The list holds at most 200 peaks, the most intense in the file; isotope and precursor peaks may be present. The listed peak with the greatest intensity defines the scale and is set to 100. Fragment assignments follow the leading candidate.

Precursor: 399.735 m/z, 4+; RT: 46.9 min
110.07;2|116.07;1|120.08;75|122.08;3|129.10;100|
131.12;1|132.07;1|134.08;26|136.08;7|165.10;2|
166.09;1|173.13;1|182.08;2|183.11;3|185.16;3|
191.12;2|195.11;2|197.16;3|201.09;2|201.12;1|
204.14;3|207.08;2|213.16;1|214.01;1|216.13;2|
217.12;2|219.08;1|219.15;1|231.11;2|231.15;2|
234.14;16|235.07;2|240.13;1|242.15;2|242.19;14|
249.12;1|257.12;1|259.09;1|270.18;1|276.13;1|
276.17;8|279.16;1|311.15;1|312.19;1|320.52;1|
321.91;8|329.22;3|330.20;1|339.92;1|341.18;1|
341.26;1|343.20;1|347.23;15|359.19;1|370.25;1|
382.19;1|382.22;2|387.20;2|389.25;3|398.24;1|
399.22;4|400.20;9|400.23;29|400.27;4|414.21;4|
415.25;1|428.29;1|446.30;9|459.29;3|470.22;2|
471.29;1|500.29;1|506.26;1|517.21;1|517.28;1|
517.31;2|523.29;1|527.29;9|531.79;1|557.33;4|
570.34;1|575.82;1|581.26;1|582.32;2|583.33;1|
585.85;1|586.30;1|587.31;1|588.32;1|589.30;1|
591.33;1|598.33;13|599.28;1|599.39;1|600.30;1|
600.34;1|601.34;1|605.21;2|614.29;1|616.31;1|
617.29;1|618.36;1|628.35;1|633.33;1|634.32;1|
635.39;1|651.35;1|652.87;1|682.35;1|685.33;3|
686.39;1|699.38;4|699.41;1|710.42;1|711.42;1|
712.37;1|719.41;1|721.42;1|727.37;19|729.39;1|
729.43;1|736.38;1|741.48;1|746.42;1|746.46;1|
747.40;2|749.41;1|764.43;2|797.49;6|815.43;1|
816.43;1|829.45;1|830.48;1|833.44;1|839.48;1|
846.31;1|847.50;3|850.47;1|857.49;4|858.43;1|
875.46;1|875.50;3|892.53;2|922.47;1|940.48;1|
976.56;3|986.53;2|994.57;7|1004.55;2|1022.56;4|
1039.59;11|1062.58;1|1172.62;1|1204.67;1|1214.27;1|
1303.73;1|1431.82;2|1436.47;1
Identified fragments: {"234.14": "y2", "347.23": "y3", "446.30": "y4", "721.42": "y6", "850.47": "y7", "276.17": "b2", "389.25": "b3", "517.31": "b4", "618.36": "b5", "746.46": "b6", "875.50": "b7", "1022.56": "b8", "575.82": "b9++", "216.13": "y2-H2O", "217.12": "y2-NH3", "329.22": "y3-H2O", "330.20": "y3-NH3", "428.29": "y4-H2O", "557.33": "y5-NH3", "833.44": "y7-NH3", "1062.58": "y9-NH3", "531.79": "y9-NH3++", "1303.73": "y11-NH3", "1431.82": "y12-NH3", "500.29": "b4-NH3", "601.34": "b5-NH3", "729.43": "b6-NH3", "857.49": "b7-H2O", "1004.55": "b8-H2O", "847.50": "a7", "994.57": "a8", "341.18": "int. TKE-H2O", "341.26": "int. VLK", "343.20": "int. LQT", "359.19": "int. TKE", "370.25": "int. KLQ", "471.29": "int. KLQT", "506.26": "int. TKEF", "120.08": "immonium F"}
Call: FKLQTKEFQVLKS
Confidence: secure
Alternative assignments: n/a
PTMs: none; Calculated mass: 1594.9083 Da; Matched intensity: 32%; Bond coverage: 10 of 12; Protein match: Beta-galactoside alpha-2,6-sialyltransferase 1 (ST6GAL1, P15907); Location: 38-50; Organism: Homo sapiens; Measured neutral mass: 1594.911 Da; Residues whose order the peaks leave open: F1-K2, K12-S13

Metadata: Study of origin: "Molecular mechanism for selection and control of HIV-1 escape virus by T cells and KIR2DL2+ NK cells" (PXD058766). The study's record names Homo sapiens and Human immunodeficiency virus 1. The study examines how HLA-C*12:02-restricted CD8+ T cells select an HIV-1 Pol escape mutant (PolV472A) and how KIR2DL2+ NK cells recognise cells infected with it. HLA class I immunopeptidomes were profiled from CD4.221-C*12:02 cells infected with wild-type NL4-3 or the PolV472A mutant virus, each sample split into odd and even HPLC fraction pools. Sample details: strain: CD4.221-C*12:02; material: B lymphoblastoid cells; treatment: HIV-1 NL4-3 PolV472A infection; genotype: virus Pol V472A mutant; time: 3 days post infection; extract: HLA class I peptides (W6/32 immunoprecipitation); fraction: odd fraction pool. Sample preparation did not include digestion with a protease. Acquisition instrument: Q Exactive HF.